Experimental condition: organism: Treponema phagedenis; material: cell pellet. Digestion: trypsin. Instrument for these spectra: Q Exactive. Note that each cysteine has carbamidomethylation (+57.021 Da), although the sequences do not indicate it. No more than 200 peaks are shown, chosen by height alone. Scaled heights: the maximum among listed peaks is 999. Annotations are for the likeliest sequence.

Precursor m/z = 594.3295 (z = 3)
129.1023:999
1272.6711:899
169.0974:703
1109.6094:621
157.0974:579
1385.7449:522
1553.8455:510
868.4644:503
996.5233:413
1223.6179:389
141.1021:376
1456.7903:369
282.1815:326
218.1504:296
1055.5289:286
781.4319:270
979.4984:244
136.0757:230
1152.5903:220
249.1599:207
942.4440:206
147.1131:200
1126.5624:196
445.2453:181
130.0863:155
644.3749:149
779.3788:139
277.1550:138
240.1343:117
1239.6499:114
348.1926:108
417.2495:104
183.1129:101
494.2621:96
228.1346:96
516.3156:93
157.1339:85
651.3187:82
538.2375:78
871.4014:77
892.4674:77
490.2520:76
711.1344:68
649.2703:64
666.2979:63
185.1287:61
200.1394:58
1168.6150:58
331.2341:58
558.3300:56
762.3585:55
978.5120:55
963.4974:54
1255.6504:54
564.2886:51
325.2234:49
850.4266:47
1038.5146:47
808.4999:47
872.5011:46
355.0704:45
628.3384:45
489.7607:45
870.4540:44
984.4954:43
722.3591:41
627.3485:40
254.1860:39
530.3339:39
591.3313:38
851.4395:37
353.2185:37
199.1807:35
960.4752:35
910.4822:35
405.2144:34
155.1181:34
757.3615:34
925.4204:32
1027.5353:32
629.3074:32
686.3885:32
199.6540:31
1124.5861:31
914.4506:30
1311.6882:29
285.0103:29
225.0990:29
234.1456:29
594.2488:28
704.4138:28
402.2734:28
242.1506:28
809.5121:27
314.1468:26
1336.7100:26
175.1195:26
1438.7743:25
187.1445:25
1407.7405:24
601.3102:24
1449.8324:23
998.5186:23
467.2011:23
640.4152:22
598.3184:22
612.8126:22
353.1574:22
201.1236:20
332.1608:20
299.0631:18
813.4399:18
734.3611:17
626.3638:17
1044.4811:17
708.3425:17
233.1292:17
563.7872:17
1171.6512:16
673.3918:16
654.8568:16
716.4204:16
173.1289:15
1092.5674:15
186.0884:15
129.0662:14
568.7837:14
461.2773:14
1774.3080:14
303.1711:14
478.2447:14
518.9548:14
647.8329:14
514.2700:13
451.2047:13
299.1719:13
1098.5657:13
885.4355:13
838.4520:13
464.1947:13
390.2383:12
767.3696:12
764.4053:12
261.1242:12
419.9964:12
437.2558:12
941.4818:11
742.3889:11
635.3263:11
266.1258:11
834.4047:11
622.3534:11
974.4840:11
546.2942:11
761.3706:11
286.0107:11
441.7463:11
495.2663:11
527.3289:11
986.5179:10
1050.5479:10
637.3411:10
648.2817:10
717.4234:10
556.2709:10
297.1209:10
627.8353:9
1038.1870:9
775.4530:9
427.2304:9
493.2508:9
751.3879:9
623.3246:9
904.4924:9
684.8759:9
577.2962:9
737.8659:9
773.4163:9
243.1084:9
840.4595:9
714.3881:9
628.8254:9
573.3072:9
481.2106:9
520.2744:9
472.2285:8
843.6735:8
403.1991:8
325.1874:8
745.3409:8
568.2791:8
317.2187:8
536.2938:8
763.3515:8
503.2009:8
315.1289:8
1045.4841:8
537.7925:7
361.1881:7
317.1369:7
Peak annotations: 129.1023 = a2, 130.0863 = y1-NH3, 136.0757 = imm Y, 141.1021 = int. AP-CO, 147.1131 = y1, 157.0974 = b2, 157.1339 = int. AI-CO, 169.0974 = int. AP, 185.1287 = int. AI, 186.0884 = int. NA, 200.1394 = a3, 201.1236 = y2-NH3, 218.1504 = y2, 225.0990 = int. SH, 228.1346 = b3, 240.1343 = int. APA, 242.1506 = int. LQ, 243.1084 = int. QN, 249.1599 = int. IY-CO, 266.1258 = int. HQ, 277.1550 = int. IY, 282.1815 = int. PAI, 299.1719 = int. NAI, 314.1468 = int. QNA, 325.1874 = b4, 331.2341 = y3, 348.1926 = int. AIY, 353.1574 = int. QSH, 353.2185 = int. APAI, 390.2383 = int. IYL, 402.2734 = y4, 405.2144 = int. YLQ, 427.2304 = int. QNAI, 445.2453 = int. PAIY, 451.2047 = int. HQNA, 461.2773 = int. AIYL, 467.2011 = int. SHQN, 489.7607 = y9-H2O++, 490.2520 = y9-NH3++, 516.3156 = y5, 558.3300 = int. PAIYL, 627.3485 = y6-NH3, 627.8353 = y11-H2O++, 644.3749 = y6, 686.3885 = int. PAIYLQ, 764.4053 = y7-NH3, 773.4163 = b15-H2O++, 781.4319 = y7, 868.4644 = y8, 978.5120 = y9-H2O, 979.4984 = y9-NH3, 996.5233 = y9, 1109.6094 = y10, 1255.6504 = y11-NH3, 1272.6711 = y11, 1385.7449 = y12, 1438.7743 = y13-H2O, 1456.7903 = y13, 1553.8455 = y14
Candidate: GVAPAIYLQSHQNAIAK, probability 99%
Modifications: none
Molecular formula: C80H129N23O23
Error: +2.0 ppm
Share of listed intensity explained: 68%
Protein: N-acetyltransferase domain-containing protein (FUT82_12740, A0A0B7GXI5)
Residues whose order the peaks leave open: G1-V2